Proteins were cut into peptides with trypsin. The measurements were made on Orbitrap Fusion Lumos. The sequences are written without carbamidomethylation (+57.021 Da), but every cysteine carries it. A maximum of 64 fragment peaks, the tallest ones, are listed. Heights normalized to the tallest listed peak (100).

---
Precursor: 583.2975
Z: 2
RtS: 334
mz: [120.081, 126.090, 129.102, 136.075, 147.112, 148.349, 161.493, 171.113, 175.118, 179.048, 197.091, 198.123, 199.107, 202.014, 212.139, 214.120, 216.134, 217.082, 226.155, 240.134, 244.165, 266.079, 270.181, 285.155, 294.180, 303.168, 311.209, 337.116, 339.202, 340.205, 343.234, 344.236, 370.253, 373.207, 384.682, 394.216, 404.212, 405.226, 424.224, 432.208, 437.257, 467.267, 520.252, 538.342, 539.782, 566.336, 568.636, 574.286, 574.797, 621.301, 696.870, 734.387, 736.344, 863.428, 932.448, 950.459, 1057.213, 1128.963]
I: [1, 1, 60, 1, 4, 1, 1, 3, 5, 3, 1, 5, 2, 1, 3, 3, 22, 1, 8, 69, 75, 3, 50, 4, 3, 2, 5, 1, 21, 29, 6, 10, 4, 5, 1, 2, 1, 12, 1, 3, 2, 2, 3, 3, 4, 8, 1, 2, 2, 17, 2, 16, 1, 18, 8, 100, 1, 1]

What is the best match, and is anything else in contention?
{"SKSEITDMVR": "99%"}

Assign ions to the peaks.
950.459: y8 | 216.134: b2 | 863.428: y7 | 621.301: y5 | 734.387: y6 | 405.226: y3 | 932.448: y8-H2O | 175.118: y1 | 198.123: b2-H2O | 539.782: y9++ | 285.155: b3-H2O | 432.208: b4 | 520.252: y4 | 303.168: b3 | 199.107: b2-NH3 | 574.286: precursor-H2O++ | 404.212: a4

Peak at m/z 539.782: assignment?
m/z 539.782, ion y9++, the last 9 residues (KSEITDMVR), charge 2+.

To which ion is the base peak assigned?
m/z 950.459 is identified as y8, representing the last 8 residues (SEITDMVR), charge 1+.